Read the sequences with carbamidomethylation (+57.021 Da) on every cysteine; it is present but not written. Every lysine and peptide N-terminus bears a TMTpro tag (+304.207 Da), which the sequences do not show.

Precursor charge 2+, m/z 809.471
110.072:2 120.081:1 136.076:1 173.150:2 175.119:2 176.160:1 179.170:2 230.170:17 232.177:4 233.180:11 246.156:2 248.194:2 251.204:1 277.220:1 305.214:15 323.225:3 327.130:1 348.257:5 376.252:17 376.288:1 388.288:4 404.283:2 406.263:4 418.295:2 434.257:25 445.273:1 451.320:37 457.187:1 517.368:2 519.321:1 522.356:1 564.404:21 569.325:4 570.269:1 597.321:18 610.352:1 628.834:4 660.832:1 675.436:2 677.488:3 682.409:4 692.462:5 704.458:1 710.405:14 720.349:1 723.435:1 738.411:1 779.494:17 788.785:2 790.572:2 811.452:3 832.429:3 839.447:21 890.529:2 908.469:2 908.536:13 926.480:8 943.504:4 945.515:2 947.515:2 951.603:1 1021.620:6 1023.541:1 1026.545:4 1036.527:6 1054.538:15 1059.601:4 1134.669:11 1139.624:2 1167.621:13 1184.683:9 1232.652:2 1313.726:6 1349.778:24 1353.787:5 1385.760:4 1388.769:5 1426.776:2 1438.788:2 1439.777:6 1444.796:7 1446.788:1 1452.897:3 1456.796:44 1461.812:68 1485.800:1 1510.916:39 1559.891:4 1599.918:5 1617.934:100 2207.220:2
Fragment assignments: immonium Y = 136.076 | cleaved tag = 305.214 | a1 = 406.263 | b1 = 434.257 | y1 = 451.320 | y2 = 564.404 | a2 = 569.325 | b2 = 597.321 | y3-NH3 = 675.436 | a3 = 682.409 | y3 = 692.462 | b3 = 710.405 | y4 = 779.494 | a4 = 811.452 | b4 = 839.447 | y5-H2O = 890.529 | b5-H2O = 908.469 | y5 = 908.536 | b5 = 926.480 | y6 = 1021.620 | a6 = 1026.545 | b6-H2O = 1036.527 | b6 = 1054.538 | a7 = 1139.624 | b7 = 1167.621 | y7 = 1184.683 | precursor = 1617.934
Top candidate: EYIESQLK - 0.99
Modified residues: only the fixed ones
Formula: C61[13C]14H122N12[15N]4O22
Calculated mass: 1616.9271 Da
Intensity explained: 50%
Protein: Thioredoxin domain-containing protein 5 (TXNDC5, A0A9F2NA18)
Location: 272-279

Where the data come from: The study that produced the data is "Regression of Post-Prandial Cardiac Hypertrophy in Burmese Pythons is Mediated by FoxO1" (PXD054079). In terms of species, the sample is from Python bivittatus. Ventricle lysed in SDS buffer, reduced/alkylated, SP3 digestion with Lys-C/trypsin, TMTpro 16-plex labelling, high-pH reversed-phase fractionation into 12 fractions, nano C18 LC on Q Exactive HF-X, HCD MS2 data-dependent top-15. Sample conditions: material: heart ventricle tissue; mixed: pooled feeding timepoints (TMT multiplex). The protein sample was treated with trypsin for digestion. Which instrument? Q Exactive HF-X. Note that fragments of known charge are reported as if singly charged.